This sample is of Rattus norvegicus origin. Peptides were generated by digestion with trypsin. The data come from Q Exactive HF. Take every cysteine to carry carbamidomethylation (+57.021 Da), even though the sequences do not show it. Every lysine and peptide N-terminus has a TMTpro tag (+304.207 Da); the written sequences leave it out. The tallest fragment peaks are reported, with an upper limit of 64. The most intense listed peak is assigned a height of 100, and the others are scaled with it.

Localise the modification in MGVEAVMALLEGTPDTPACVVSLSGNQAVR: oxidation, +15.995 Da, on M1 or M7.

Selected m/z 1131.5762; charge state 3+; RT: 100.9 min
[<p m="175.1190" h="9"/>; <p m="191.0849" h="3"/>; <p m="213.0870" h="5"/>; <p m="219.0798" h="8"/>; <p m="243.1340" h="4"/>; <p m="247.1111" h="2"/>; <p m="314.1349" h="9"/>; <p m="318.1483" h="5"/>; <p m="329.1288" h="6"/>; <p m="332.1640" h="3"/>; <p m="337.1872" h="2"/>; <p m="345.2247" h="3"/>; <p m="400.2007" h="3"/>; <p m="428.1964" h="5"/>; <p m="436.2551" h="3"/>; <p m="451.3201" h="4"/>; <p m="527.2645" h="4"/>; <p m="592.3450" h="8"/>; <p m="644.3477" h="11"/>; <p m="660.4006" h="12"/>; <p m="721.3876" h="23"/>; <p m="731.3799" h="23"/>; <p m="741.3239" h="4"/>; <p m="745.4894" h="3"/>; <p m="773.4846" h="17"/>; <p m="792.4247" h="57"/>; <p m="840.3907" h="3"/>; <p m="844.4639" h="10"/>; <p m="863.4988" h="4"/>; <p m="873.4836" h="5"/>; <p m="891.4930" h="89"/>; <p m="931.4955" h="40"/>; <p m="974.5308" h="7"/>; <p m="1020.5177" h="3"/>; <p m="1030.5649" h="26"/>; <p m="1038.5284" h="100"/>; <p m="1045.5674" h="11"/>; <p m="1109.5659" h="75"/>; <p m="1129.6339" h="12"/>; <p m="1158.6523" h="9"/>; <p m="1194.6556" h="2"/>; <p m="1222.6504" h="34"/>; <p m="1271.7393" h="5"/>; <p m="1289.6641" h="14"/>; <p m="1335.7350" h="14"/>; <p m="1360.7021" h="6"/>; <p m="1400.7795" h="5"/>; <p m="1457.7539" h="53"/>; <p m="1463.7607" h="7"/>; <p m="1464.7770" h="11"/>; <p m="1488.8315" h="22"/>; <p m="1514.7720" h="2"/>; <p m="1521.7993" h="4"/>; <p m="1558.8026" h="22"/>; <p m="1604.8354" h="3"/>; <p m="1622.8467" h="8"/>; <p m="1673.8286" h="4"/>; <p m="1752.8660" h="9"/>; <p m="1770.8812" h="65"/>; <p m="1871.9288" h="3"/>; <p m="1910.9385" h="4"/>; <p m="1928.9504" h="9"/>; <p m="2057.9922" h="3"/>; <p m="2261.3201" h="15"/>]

M7, not M1, is consistent with b4 at 721.3876, b5 at 792.4247 and b6 at 891.4930. The site turns out to be M7: MGVEAVM[Oxidation]ALLEGTPDTPACVVSLSGNQAVR.

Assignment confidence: 0.99
Identified fragments: [(1038.5284, "b7"), (891.4930, "b6"), (1109.5659, "b8"), (1770.8812, "y17"), (792.4247, "b5"), (1457.7539, "y14"), (931.4955, "y9"), (1222.6504, "b9"), (1030.5649, "y10"), (721.3876, "b4"), (731.3799, "y7"), (1558.8026, "y15"), (1335.7350, "b10"), (1289.6641, "y12"), (1129.6339, "y11"), (1464.7770, "b11"), (1045.5674, "b8-64"), (644.3477, "y6"), (844.4639, "y8"), (314.1349, "internal TPD"), (1928.9504, "y19"), (1158.6523, "b9-64"), (175.1190, "y1"), (1752.8660, "y17-18"), (219.0798, "internal M[Oxidation]A"), (592.3450, "b3"), (1622.8467, "b13"), (974.5308, "b7-64"), (329.1288, "internal PAC"), (1360.7021, "y13"), (428.1964, "internal PACV"), (213.0870, "internal PD"), (873.4836, "b6-18"), (318.1483, "internal AVM[Oxidation]"), (1400.7795, "b11-64"), (1271.7393, "b10-64"), (1673.8286, "y16"), (527.2645, "internal PACVV"), (863.4988, "a6"), (1910.9385, "y19-18"), (243.1340, "internal LE"), (1521.7993, "b12"), (2057.9922, "y20"), (436.2551, "b1"), (1020.5177, "b7-18"), (1871.9288, "y18"), (191.0849, "internal M[Oxidation]A-28"), (332.1640, "internal M[Oxidation]AL"), (345.2247, "y3"), (1604.8354, "b13-18"), (247.1111, "internal VM[Oxidation]"), (1194.6556, "a9")]